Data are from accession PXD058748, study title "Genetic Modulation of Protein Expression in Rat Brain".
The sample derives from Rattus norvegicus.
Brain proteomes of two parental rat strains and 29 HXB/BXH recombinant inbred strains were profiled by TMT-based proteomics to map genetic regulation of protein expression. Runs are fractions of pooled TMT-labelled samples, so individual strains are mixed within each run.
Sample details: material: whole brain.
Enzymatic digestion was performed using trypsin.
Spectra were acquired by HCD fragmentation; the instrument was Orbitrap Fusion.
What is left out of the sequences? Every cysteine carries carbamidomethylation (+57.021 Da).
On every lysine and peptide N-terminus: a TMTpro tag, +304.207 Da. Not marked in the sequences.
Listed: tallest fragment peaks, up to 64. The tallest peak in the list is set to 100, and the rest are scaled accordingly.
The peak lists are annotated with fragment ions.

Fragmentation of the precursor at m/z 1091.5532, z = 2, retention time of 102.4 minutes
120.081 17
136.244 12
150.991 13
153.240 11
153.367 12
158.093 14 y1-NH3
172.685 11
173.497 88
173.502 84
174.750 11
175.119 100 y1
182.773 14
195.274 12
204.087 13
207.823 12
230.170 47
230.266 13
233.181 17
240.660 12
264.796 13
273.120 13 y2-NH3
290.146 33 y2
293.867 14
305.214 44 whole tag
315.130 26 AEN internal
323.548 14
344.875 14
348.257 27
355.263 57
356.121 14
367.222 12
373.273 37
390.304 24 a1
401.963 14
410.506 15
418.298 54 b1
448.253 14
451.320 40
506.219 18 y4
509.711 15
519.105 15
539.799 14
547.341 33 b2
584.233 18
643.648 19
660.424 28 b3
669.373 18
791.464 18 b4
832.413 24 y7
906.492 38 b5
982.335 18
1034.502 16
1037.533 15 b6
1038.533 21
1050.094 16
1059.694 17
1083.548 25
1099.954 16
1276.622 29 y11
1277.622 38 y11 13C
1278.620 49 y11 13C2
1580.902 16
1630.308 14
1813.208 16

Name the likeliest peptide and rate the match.
  LELMDMIAENVLSEDR (99%)

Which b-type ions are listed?
b1, b2, b3, b4, b5 and b6.

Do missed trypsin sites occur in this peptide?
No missed sites.

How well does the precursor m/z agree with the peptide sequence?
Theoretical m/z = 1091.5564, thus error = -2.9 ppm.

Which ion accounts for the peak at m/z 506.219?
Peak at m/z 506.219, assigned y4: the last 4 residues (SEDR), charge 1+.